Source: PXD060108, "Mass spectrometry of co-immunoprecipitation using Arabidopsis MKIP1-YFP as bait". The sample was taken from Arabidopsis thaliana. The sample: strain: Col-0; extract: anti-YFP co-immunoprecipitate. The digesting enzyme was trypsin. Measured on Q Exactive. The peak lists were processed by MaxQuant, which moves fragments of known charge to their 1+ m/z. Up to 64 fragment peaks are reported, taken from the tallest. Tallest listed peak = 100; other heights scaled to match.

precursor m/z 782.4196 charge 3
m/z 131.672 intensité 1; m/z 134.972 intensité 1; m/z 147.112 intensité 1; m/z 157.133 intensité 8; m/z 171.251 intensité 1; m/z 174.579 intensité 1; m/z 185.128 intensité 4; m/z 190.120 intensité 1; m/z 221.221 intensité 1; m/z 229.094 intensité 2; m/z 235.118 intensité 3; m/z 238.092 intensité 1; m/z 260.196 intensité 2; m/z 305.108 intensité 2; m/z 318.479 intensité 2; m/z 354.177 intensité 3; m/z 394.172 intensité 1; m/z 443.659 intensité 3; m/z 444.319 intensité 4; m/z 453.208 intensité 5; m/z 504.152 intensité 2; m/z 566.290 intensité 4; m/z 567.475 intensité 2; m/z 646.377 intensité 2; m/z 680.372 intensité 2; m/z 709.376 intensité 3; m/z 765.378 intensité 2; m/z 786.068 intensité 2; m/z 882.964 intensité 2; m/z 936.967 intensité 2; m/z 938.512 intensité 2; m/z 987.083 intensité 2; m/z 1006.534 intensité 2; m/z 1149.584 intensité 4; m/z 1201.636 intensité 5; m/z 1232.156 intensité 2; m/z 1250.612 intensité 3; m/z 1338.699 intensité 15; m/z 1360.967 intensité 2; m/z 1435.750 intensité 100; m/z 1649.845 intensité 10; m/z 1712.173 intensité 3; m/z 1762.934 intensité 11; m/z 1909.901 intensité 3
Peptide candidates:
1) ALNNGLLVDPHDQQAISDALLK, 99%
Elemental formula: C102H169N29O34
Calculated mass: 2344.2387 Da
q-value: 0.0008
Neutral mass: 2344.237 Da
Ion assignments:
1435.75,y13
1338.70,y12
1762.93,y16
1649.85,y15
157.13,a2
1201.64,y11
453.21,b5-NH3
566.29,b6-NH3
185.13,b2
444.32,y4
709.38,y13-H2O++
235.12,internal-PH
260.20,y2
646.38,y6
938.51,y17++
229.09,internal-NN
147.11,y1